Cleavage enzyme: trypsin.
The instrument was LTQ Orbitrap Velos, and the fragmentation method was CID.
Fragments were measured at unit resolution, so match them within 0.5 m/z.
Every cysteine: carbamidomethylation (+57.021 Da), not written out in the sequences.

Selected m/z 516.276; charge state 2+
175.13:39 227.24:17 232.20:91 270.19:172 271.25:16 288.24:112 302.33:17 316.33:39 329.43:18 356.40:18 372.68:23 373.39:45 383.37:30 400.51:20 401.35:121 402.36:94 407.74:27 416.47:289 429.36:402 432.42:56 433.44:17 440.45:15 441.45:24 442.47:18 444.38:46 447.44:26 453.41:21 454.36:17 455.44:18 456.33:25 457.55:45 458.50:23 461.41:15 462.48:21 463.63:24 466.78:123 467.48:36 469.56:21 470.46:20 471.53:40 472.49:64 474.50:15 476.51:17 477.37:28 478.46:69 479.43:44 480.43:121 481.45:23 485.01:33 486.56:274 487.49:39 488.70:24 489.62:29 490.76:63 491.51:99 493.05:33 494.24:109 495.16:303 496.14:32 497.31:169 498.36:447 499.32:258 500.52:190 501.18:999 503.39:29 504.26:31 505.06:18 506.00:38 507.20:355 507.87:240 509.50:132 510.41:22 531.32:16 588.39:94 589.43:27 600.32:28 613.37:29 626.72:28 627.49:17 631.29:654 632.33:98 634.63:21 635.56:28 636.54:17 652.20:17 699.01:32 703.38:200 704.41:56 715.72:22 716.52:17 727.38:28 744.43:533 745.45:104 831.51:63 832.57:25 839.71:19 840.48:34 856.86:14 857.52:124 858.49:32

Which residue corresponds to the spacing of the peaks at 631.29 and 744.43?
Delta = 113.14; match: leucine or isoleucine (L/I) (residue mass 113.08).

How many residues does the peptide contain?
Peptide length = 9 residues.

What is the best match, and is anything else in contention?
- SSILNDNIR (0.99)

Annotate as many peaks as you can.
631.29 (y5+) | 744.43 (y6+) | 429.36 (y7++) | 401.35 (b4+) | 270.19 (b3-H2O+) | 383.37 (b4-H2O+) | 497.31 (b5-H2O+) | 288.24 (b3+ or y2+) | 857.52 (y7+ or b8+) | 507.20 (prec-H2O++) | 632.33 (y5+ M+1) | 745.45 (y6+ M+1)

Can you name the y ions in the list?
y5, y6 and y7.

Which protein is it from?
Polyribonucleotide nucleotidyltransferase (pnp, O51745), residues 302 to 310.

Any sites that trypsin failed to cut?
Missed cleavages: none.